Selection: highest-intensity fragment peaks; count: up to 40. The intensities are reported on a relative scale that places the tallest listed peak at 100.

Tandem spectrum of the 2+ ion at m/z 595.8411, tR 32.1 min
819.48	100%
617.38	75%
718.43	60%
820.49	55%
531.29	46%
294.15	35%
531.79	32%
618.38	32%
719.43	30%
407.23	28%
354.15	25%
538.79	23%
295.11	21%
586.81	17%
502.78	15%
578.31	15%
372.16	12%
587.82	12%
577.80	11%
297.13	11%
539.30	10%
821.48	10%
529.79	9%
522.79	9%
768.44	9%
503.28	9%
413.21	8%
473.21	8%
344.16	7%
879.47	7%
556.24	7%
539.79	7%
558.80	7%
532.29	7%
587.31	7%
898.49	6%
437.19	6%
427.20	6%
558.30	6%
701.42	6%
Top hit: [Acetyl]-SK[GG]TTPLLFK - almost certain
Modified residues: acetylation on the N-terminus and a diglycine remnant of ubiquitin on K2
Elemental formula: C55H91N13O16
Monoisotopic mass: 1189.6707 Da
Error: -2.5 ppm
Intensity explained: 69%
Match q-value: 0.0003
Assigned peaks: 294.15 y2+; 407.23 y3+; 617.38 y5+; 718.43 y6+; 819.48 y7+; 531.29 y8++; 372.16 b2+; 473.21 b3+; 503.28 y4-NH3+; 701.42 y6-NH3+; 354.15 b2-H2O+; 556.24 b4-H2O+; 879.47 b7-H2O+; 344.16 a2+; 586.81 p-H2O++; 618.38 y5+ 13C; 719.43 y6+ 13C; 820.49 y7+ 13C

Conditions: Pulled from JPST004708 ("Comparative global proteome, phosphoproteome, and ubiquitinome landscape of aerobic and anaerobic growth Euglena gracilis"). The sample material stems from Euglena gracilis. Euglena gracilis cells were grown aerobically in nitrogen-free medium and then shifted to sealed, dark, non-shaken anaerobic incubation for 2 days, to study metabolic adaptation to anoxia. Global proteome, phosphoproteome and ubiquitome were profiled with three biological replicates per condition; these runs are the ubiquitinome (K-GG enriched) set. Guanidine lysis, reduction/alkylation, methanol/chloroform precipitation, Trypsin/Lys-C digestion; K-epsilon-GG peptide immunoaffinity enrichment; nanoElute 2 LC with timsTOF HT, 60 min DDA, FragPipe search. Sample details: strain: NIES-48; material: cells; treatment: anaerobic (sealed, dark, no shaking, 2 days); medium: nitrogen-free modified Cramer-Myers medium pH 3.5; extract: K-epsilon-GG ubiquitin remnant peptide enrichment; method: timsTOF HT, 60 min gradient, DDA. The peptides come from proteins digested with trypsin. The fragment scans are low resolution (about ±0.5 m/z).